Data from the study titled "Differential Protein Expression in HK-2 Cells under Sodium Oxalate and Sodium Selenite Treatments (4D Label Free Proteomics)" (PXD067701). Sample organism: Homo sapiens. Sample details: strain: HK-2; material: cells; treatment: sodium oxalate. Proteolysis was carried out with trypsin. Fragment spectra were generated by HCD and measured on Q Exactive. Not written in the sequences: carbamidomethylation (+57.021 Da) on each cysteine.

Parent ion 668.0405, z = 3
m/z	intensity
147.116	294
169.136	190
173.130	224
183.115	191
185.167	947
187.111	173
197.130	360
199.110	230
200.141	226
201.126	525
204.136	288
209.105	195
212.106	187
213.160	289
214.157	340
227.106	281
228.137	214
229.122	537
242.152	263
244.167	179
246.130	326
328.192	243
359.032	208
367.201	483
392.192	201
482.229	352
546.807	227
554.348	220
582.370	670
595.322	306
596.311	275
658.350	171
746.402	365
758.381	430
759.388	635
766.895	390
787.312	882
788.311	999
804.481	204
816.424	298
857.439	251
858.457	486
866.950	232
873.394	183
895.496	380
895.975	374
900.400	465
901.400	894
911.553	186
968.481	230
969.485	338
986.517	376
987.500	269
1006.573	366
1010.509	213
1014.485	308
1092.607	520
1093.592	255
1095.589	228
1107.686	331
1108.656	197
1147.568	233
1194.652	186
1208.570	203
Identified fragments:
- y6, 582.370
- y11, 1095.589
- y12 +V, 1194.652
- b2 +VI, 213.160
- b14²⁺, 759.388
- a2, 185.167
Call: VINICAHVLDDVAPGPAIK [90%]
Monoisotopic mass: 2001.0717 Da
Mass error: +13.9 ppm
Bond coverage: 5 of 18
Protein match: Huntingtin (HTT, P42858)
Residues: 1148-1166
Taxon: Homo sapiens
Precursor neutral mass: 2001.100 Da
Order taken from the database: V1-I2, N3-H7, L9-A13, G15-K19